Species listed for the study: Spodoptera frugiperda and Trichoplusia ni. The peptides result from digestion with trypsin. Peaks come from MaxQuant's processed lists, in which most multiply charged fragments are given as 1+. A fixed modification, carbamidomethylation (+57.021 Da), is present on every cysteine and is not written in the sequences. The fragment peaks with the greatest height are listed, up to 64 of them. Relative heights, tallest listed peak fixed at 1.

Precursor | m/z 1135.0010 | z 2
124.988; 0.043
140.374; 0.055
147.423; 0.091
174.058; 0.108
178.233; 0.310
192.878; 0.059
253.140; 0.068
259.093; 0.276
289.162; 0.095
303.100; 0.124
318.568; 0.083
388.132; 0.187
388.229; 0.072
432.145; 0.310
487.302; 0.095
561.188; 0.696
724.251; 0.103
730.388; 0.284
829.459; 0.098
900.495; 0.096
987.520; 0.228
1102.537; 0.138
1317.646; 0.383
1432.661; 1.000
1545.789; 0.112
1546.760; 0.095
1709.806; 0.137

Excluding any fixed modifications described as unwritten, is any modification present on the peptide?
Yes, list acetylation on the N-terminus.

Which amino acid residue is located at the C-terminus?
Arginine (R).

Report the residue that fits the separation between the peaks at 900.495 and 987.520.
The interval measures 87.025 and matches serine (S), residue mass 87.032.

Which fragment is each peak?
mz,ion
289.162,y(2)
388.229,y(3)
487.302,y(4)
730.388,y(6)
829.459,y(7)
900.495,y(8)
987.520,y(9)
1102.537,y(10)
1317.646,y(12)
1432.661,y(13)
174.058,b(1)
303.100,b(2)
432.145,b(3)
561.188,b(4)
724.251,b(5)
259.093,int(EE)
388.132,int(EEE)

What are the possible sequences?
{"(ac)-MEEEYIDSQDSAVNEVVNR": 0.99}

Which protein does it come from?
Transcription elongation regulator 1 isoform X1 (LOC113507925, A0A7E5X0I1, Trichoplusia ni), residues 1 to 19.